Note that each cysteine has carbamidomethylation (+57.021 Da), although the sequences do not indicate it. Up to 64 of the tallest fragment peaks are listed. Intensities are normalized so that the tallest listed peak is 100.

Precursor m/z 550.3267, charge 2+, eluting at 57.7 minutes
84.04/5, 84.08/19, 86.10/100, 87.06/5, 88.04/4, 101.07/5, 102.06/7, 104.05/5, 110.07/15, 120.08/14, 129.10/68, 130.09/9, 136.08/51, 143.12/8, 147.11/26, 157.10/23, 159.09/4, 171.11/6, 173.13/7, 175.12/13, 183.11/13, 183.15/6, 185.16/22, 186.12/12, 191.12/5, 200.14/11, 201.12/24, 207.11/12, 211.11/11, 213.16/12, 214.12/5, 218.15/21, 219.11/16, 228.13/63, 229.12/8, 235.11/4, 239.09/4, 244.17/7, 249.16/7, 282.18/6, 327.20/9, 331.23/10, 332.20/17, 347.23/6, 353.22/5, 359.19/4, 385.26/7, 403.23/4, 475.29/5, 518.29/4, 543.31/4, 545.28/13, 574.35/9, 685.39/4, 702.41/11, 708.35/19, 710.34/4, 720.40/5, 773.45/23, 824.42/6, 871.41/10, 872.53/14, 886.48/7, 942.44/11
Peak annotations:
Imm-Q-NH3: 84.04
Imm-K-NH3: 84.08
Imm-L/I: 86.10
Imm-N: 87.06
Imm-Q: 101.07
y1-H2O: 129.10
y1-NH3: 130.09
y1: 147.11
a2: 200.14
b2-NH3: 211.11
b2: 228.13
b3: 327.20
y3: 347.23
y4: 475.29
y5: 574.35
y6-NH3: 685.39
y6: 702.41
y7: 773.45
Proposed sequence: LNVAQVQSLK (very high, 99%)
Modified residues: none
Molecular formula: C48H86N14O15
Monoisotopic mass: 1098.6397 Da
Mass error: -0.8 ppm
Cleavages seen: 7 of 9
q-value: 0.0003
Measured neutral mass: 1098.639 Da

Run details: Proteins were proteolysed with trypsin.